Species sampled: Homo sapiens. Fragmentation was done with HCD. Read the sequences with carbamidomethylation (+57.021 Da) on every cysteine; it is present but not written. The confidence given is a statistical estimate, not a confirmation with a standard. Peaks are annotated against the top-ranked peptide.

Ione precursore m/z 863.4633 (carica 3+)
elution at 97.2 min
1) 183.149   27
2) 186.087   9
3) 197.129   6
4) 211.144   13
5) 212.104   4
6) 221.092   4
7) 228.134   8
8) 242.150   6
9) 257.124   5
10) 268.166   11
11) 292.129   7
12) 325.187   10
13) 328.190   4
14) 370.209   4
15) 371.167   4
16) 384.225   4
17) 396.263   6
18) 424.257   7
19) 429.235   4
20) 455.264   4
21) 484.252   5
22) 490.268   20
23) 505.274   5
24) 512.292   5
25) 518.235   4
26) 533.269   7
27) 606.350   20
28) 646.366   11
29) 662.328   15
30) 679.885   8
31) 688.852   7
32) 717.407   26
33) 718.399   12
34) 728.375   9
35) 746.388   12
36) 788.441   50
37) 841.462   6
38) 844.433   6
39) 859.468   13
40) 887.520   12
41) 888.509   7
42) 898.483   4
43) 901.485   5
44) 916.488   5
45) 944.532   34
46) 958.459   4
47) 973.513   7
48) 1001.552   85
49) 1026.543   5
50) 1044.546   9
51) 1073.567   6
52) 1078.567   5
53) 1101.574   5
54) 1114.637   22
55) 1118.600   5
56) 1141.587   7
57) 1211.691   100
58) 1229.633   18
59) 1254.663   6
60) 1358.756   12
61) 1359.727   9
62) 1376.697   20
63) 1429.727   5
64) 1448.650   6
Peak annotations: 490.268 is y5 | 646.366 is y6 | 717.407 is y7 | 788.441 is y8 | 887.520 is y9 | 944.532 is y10 | 1001.552 is y11 | 1114.637 is y12 | 1211.691 is y13 | 606.350 is y13++ | 1358.756 is y14 | 679.885 is y14++ | 221.092 is b2 | 292.129 is b3 | 533.269 is b6 | 746.388 is b9 | 859.468 is b10 | 916.488 is b11 | 973.513 is b12 | 1044.546 is b13 | 1101.574 is b14 | 1229.633 is b15 | 1376.697 is b16 | 728.375 is b9-H2O | 841.462 is b10-H2O | 898.483 is b11-H2O | 1026.543 is b13-H2O | 505.274 is a6 | 1073.567 is a14 | 183.149 is internal PL-CO | 186.087 is internal GQ | 211.144 is internal PL | 228.134 is internal GLG | 242.150 is internal AGL | 257.124 is internal AGQ | 268.166 is internal PLG | 325.187 is internal PLGG | 424.257 is internal PLGGV
Best hit: YGAAGLGGVLGGAGQFPLGGVAARPGFGL with an M+1 precursor 90%
Modifications: none; Theoretical neutral mass: 2586.3707 Da; Species: Homo sapiens; Neutral mass: 2587.368 Da (M+1 peak)